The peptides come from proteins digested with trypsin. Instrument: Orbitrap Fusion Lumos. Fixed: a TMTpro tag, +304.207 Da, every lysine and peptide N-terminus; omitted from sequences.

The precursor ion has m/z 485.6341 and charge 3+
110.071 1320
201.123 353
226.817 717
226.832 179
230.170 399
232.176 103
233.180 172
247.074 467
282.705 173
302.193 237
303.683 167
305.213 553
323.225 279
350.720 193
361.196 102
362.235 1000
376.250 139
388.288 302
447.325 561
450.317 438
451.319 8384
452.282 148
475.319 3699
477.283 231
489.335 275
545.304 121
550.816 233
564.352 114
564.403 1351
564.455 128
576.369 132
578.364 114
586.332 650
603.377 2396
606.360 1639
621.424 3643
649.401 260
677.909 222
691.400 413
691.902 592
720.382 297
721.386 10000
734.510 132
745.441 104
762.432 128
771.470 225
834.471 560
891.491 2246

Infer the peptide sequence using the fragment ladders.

The precursor ion (m/z 485.6341, charge 3+) has a neutral mass of 1453.880 Da.

From the C-terminus, the y series, with water plus one proton (19.018) as its origin:
y1 451.319: +432.301 = K(+304.21)
y2 564.403: +113.084 = L/I
y3 621.424: +57.021 = G
y4 734.510: +113.086 = L/I
Taking the last y ion from MH+ leaves 720.38 = a gap (residues unknown)

The b series goes from the N-terminus, and its starting value is a proton (1.007):
b1 362.235: +361.228 = G with the terminal +304.21
b2 475.319: +113.084 = L/I
b3 606.360: +131.041 = M
b4 721.386: +115.026 = D
b5 834.471: +113.085 = L/I
b6 891.491: +57.020 = G
From: last b ion; to: whole peptide (MH+ - H2O); difference: 545.39 = a gap that could be K(+304.21) + L/I

Match = GLMDIGIK, mass (calc.) = 1453.882 Da. Note that the steps do not separate L from I.

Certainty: 0.99
Peaks accounted for: {"721.386": "b(4)", "451.319": "y(1)", "475.319": "b(2)", "621.424": "y(3)", "891.491": "b(6)", "606.360": "b(3)", "564.403": "y(2)", "362.235": "b(1)", "447.325": "a(2)", "834.471": "b(5)", "305.213": "tag ion", "247.074": "int. MD", "282.705": "y(2)++", "734.510": "y(4)", "578.364": "a(3)"}